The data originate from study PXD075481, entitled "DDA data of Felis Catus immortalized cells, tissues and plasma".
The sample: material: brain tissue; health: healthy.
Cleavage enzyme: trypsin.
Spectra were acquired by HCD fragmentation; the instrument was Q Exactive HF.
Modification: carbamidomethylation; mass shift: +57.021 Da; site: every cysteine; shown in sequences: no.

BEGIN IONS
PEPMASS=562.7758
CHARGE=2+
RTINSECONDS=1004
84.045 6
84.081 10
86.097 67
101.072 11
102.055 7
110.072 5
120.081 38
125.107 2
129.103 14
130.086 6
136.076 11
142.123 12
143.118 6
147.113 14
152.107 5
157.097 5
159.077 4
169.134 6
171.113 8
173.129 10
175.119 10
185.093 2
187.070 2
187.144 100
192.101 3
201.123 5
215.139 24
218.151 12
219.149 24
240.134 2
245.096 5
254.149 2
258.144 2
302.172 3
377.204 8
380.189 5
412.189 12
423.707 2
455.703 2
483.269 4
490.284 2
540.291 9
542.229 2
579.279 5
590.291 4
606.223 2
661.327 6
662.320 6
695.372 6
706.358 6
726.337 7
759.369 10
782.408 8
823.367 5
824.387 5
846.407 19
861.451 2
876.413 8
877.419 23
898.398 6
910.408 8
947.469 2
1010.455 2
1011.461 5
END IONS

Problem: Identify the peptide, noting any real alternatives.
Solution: LTGM(ox)SEITEK - almost certain, 99%

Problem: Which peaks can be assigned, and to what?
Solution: y1 at 147.113 | y3 at 377.204 | y4 at 490.284 | y6 at 706.358 | y8 at 910.408 | y8 2+ at 455.703 | y9 at 1011.461 | b2 at 215.139 | y1-H2O at 129.103 | y1-NH3 at 130.086 | y2-H2O at 258.144 | y9-CH4SO at 947.469 | b3-H2O at 254.149 | a2 at 187.144 | imm E-H2O at 84.045 | imm K-NH3 at 84.081 | imm L/I at 86.097 | imm E at 102.055

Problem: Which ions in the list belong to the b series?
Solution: b2.

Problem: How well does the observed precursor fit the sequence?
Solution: m/z (calc) = 562.7788; error = -5.4 ppm.